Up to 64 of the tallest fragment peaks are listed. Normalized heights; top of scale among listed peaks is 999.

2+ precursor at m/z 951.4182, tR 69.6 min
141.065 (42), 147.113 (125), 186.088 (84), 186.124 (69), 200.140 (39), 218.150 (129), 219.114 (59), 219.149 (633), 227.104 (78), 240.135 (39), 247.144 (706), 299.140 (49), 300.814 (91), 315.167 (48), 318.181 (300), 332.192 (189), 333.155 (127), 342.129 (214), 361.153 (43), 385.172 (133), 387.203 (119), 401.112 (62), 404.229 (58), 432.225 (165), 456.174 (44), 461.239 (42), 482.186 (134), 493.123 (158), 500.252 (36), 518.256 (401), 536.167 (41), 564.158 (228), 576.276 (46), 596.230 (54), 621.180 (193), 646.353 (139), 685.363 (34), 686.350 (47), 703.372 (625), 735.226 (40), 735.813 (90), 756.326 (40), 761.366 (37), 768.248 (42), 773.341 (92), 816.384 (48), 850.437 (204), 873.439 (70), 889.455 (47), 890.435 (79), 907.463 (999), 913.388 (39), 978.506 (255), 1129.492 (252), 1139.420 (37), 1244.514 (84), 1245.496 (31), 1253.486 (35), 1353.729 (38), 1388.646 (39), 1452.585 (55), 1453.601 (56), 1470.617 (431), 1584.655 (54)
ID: VFANPEDC[Trioxidation]AGFGKGENAK (confidence 0.90)
Precursor mass error: -2.3 ppm
Matched intensity: 85%
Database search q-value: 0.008
Taxon: Rattus norvegicus
Measured neutral mass: 1900.822 Da
Order not fixed by the main ion series: V1-F2, P5-E6
Peaks accounted for: 147.113 -> y(1); 218.150 -> y(2); 332.192 -> y(3); 461.239 -> y(4); 518.256 -> y(5); 646.353 -> y(6); 703.372 -> y(7); 850.437 -> y(8); 907.463 -> y(9); 978.506 -> y(10); 1129.492 -> y(11); 1244.514 -> y(12); 1470.617 -> y(14); 735.813 -> y(14) 2+; 1584.655 -> y(15); 247.144 -> b(2); 318.181 -> b(3); 432.225 -> b(4); 773.341 -> b(7); 200.140 -> y(2)-H2O; 315.167 -> y(3)-NH3; 500.252 -> y(5)-H2O; 685.363 -> y(7)-H2O; 686.350 -> y(7)-NH3; 889.455 -> y(9)-H2O; 890.435 -> y(9)-NH3; 1453.601 -> y(14)-NH3; 756.326 -> b(7)-NH3; 219.149 -> a(2); 404.229 -> a(4); 186.088 -> int. AN; 186.124 -> int. GK; 219.114 -> int. FA; 227.104 -> int. PE; 333.155 -> int. FAN; 342.129 -> int. PED; 456.174 -> int. NPED; 493.123 -> int. PEDC[Trioxidation]; 564.158 -> int. PEDC[Trioxidation]A; 621.180 -> int. PEDC[Trioxidation]AG

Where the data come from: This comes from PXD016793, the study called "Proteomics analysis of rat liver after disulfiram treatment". Species of origin: Rattus norvegicus. The sample: strain: Sprague-Dawley; material: liver; treatment: disulfiram; dose: 100 mg/kg body weight; medium: standard diet; time: 12 weeks. For digestion, trypsin was used. The spectra come from Q Exactive, and fragmentation was by HCD.